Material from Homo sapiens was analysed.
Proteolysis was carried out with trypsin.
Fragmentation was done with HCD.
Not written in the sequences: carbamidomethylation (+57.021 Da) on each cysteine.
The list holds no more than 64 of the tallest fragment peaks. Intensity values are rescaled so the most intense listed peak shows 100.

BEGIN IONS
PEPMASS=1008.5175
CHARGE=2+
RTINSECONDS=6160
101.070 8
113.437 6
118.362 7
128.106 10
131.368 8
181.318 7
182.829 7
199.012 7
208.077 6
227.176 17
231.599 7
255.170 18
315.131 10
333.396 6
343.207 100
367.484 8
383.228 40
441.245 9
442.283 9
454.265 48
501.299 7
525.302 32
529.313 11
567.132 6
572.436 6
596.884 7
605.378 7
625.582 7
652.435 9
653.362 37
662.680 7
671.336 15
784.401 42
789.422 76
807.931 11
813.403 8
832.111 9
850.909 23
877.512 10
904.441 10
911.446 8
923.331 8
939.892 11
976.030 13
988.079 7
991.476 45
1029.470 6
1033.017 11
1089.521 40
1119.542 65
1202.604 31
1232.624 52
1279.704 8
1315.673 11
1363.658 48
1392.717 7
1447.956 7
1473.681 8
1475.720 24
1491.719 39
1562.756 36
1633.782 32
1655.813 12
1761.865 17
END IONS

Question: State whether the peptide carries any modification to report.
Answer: Yes, modified as follows: acetylation on the N-terminus.

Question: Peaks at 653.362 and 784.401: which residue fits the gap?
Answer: The two peaks differ by 131.039; this matches methionine (M), residue mass 131.040.

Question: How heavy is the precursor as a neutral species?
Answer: The neutral mass is 2015.020 Da, from (m/z − 1.00728) × 2.

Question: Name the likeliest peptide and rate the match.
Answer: (ac)-LVQAAQMLQSDPYSVPAR (confidence 99%)

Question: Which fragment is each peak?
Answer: imm. Q at 101.070 | a1 at 128.106 | a2 at 227.176 | b2 at 255.170 | y3 at 343.207 | b3 at 383.228 | y4 at 442.283 | b4 at 454.265 | b5 at 525.302 | y5 at 529.313 | b6 at 653.362 | b7 at 784.401 | y7 at 789.422 | y8 at 904.441 | y9 at 991.476 | y10 at 1119.542 | y11 at 1232.624 | y12 at 1363.658 | y13 at 1491.719 | y14 at 1562.756 | y15 at 1633.782 | b15-H2O at 1655.813 | y16 at 1761.865

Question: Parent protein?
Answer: Vinculin (VCL, P18206), residues 88 to 105.

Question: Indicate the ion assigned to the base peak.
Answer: That's y3 at m/z 343.207, in other words the last 3 residues (PAR), charge 1+.

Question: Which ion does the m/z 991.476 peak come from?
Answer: m/z 991.476 represents y9, namely the last 9 residues (SDPYSVPAR), charge 1+.